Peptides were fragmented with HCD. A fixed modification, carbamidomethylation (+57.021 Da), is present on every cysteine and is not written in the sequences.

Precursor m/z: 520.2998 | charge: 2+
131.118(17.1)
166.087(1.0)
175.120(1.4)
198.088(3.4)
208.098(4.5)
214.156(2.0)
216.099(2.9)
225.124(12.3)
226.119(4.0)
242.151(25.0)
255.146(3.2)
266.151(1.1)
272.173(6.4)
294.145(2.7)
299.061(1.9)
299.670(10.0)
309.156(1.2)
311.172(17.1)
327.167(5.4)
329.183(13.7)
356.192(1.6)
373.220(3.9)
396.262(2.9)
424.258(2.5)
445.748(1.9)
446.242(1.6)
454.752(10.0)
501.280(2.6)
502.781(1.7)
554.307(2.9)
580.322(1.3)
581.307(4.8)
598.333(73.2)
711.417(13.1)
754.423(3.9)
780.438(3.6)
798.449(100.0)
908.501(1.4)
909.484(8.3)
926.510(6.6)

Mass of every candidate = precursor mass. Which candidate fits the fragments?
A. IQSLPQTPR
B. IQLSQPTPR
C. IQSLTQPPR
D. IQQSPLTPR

Option A.

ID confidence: near certain
Peak assignments:
175.120 → y1
198.088 → internal QS-H2O
214.156 → a2
216.099 → internal QS
225.124 → b2-NH3
226.119 → internal PQ
242.151 → b2
255.146 → y2-NH3
272.173 → y2
299.670 → y5++
309.156 → internal PQT-H2O
311.172 → b3-H2O
327.167 → internal PQT
329.183 → b3
356.192 → y3-NH3
373.220 → y3
424.258 → b4-H2O
454.752 → y8-H2O++
501.280 → y4
580.322 → y5-H2O
581.307 → y5-NH3
598.333 → y5
711.417 → y6
780.438 → y7-H2O
798.449 → y7
908.501 → y8-H2O
909.484 → y8-NH3
926.510 → y8